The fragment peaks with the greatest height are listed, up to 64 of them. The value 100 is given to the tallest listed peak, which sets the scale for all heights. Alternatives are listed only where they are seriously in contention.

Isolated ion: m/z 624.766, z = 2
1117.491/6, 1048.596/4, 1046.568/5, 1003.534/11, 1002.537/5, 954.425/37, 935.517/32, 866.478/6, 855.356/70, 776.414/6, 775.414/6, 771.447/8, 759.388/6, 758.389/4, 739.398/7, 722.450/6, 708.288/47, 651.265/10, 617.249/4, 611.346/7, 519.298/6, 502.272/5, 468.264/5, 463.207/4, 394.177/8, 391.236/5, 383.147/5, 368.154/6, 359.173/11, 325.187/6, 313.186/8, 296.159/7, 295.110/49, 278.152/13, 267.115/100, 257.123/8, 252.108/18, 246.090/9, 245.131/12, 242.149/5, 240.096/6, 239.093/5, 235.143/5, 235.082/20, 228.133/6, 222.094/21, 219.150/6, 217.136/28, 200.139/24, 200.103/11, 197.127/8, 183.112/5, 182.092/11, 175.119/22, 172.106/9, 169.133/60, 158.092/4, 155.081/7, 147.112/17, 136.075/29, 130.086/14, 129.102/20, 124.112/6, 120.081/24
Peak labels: 120.081 (immonium F) | 136.075 (immonium Y) | 158.092 (y1-NH3) | 175.119 (y1) | 246.090 (GGM internal) | 267.115 (a2) | 295.110 (b2) | 394.177 (b3) | 463.207 (y4) | 651.265 (y6) | 708.288 (y7) | 855.356 (y8) | 954.425 (y9) | 1117.491 (y10)
Potential peptides:
  MYVFGGMC[Carbamidomethyl]GAR: 0.99
Molecular formula: C53H81N15O14S3 | Theoretical neutral mass: 1247.5250 Da | Cleavages seen: 7 of 10 | Protein match: Host cell factor 2 (Hcfc2, Q9D968) | Residues: 208-218 | Stretches of unproven order: G6-M7, C8-A10

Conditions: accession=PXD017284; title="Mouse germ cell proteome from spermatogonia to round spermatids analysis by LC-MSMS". In terms of species, the sample is from Mus musculus. Proteomic profiling of mouse male germ cells isolated at nine sub-stages of spermatogenesis, from spermatogonia through meiosis to round spermatids. Each sample's peptides were split into five high-pH fractions and each fraction was analysed three times. Experimental condition: material: male germ cells; fraction: fraction 5. Proteins were cut into peptides with trypsin. Spectra from Q Exactive HF, fragmentation method HCD.